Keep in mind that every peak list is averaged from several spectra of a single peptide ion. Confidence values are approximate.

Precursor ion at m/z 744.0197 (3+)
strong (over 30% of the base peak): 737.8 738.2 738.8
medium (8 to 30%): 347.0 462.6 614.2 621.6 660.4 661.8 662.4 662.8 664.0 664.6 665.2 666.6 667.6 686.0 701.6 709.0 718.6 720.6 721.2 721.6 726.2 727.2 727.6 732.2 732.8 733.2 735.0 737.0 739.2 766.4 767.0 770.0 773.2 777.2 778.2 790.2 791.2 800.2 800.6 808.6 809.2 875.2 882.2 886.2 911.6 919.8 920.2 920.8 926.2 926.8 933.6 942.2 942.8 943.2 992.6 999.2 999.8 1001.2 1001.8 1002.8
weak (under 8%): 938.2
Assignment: DLYANNVLSGGTTM[Oxidation]YPGIGDR - good, 90%
Modifications: oxidation on M14; Monoisotopic mass: 2229.0372 Da; Intensity explained: 22%; Cleavages seen: 5 of 20
Ion assignments: 347.0: y_3, 614.2: y_6, 777.2: y_7, 919.8: y_18++, 790.2: b_7, 727.2: b_14++, 738.2: precursor-H2O+++, 778.2: y_7 iso1

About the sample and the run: The sample was sourced from Danio rerio. Fragmentation by CID. Low-resolution MS/MS; allow 0.5 m/z on fragment masses.